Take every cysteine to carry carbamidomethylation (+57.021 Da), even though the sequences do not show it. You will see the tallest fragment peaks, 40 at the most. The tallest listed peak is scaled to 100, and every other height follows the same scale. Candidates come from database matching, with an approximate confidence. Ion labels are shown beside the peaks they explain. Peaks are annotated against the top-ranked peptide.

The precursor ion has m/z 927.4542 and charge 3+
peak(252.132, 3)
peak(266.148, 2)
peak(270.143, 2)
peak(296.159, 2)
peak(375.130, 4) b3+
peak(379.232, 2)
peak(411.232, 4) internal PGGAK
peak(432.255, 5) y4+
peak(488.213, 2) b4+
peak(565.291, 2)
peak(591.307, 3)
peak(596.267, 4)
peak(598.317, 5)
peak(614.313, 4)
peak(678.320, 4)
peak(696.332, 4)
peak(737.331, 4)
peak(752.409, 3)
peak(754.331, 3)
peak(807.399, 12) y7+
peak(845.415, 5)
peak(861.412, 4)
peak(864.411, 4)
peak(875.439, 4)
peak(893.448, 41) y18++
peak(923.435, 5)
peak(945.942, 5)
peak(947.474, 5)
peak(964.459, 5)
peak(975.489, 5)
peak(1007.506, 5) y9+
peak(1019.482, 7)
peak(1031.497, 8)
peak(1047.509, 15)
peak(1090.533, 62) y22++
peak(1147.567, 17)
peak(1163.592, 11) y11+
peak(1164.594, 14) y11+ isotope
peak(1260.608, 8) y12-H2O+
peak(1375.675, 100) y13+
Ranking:
1) MENLLSGSYPGGAKPDGVLSPYDGLSR 90%
Mods: none
Calculated monoisotopic mass: 2779.3487 Da
Precursor mass error: -2.8 ppm
Share of listed intensity explained: 66%
Cleavages seen: 9 of 26
Protein match: Sugar ABC transporter, substrate-binding protein (CMN_00839, A0AAI8ZGW6)
Protein positions: 238-264
Organism: Clavibacter nebraskensis
Order not fixed by the main ion series: M1-N3, S6-Y9, P10-K14, P15-D16, G17-V18, L19-S20, P21-D23, G24-R27

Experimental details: The sample was prepared from Clavibacter nebraskensis NCPPB 2581. Sample details: material: bacterial secretome; strain: DOAB232 (weakly aggressive); medium: tomato xylem sap (non-host). Protease used: trypsin. Acquired on Q Exactive.